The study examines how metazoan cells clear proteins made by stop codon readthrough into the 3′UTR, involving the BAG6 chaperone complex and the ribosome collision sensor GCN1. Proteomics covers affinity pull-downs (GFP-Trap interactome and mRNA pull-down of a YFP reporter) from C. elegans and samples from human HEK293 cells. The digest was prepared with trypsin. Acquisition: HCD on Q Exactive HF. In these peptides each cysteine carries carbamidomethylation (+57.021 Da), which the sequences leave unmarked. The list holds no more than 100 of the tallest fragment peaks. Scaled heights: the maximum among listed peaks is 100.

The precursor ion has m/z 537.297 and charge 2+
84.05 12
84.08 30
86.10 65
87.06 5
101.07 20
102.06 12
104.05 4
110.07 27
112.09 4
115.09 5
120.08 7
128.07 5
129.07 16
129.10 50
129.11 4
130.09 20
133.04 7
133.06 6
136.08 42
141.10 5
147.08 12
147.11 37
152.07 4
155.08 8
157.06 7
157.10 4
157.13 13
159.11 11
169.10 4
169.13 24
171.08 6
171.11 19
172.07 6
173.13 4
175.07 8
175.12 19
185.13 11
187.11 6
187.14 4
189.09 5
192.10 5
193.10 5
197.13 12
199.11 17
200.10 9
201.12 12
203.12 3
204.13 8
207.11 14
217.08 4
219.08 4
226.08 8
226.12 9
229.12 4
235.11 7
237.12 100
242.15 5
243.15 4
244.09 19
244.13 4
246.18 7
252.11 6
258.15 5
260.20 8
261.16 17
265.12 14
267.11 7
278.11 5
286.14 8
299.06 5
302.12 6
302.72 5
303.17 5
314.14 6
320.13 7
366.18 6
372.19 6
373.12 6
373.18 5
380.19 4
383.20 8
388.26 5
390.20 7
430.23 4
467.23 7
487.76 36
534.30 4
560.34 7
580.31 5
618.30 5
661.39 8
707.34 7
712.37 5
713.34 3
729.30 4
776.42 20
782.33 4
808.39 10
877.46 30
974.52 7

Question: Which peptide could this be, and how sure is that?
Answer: VPTDTATQLK
P(correct): 99%
Also possible: none in contention

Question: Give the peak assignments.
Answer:
y1 147.11
y2 260.20
y3 388.26
y5 560.34
y6 661.39
y7 776.42
y8 877.46
y9 974.52
y9(2+) 487.76
b2 197.13
y1-18 129.10
y1-17 130.09
y8-18(2+) 430.23
a2 169.13
internal-PTD 314.14
Q-17 immonium 84.05
K-17 immonium 84.08
L/I immonium 86.10
Q immonium 101.07

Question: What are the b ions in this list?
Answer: b2.

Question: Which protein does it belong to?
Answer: INSulin related (C27B7.9, Q7YTR9, Caenorhabditis elegans), residues 22 to 31.